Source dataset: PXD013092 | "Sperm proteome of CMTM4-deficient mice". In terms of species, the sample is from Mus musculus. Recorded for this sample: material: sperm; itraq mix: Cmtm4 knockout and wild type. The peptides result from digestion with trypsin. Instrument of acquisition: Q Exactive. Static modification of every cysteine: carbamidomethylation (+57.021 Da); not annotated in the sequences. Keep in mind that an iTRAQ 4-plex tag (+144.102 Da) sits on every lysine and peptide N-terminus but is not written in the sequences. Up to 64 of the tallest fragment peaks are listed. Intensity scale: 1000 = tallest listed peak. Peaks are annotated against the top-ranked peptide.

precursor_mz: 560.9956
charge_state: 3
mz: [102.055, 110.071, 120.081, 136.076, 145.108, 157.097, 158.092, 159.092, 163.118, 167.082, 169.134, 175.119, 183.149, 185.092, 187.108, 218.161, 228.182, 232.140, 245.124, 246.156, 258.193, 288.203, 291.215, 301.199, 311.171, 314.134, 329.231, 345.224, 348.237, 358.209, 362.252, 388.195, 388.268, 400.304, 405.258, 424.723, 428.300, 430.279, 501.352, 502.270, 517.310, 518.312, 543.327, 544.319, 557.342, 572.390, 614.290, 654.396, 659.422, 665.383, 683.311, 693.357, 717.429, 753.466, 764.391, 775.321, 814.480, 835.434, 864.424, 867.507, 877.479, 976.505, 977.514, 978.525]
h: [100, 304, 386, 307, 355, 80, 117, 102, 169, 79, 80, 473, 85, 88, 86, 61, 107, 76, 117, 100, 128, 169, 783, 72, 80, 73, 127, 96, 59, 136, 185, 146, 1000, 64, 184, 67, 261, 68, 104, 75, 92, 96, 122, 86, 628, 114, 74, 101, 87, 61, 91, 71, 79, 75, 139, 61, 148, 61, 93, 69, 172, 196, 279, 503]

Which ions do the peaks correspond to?
388.27 = y2; 291.22 = y1; 557.34 = b4; 145.11 = cleaved tag; 428.30 = b3; 814.48 = y6; 258.19 = b1; 329.23 = b2; 501.35 = y3; 654.40 = b5; 102.06 = imm(E); 311.17 = internal PVN; 717.43 = y5; 753.47 = b6; 314.13 = internal PSE; 867.51 = b7; 400.30 = a3

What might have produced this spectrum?
IAVEPVNPSELPK, high, 99%

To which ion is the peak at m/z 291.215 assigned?
m/z 291.215 is identified as y1, representing the last residue (K), charge 1+.

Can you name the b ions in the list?
b1, b2, b3, b4, b5, b6 and b7.

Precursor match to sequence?
theoretical_mz=560.9973; error=-3.1 ppm.

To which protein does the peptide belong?
116 kDa U5 small nuclear ribonucleoprotein component (Eftud2, O08810), residues 589 to 601.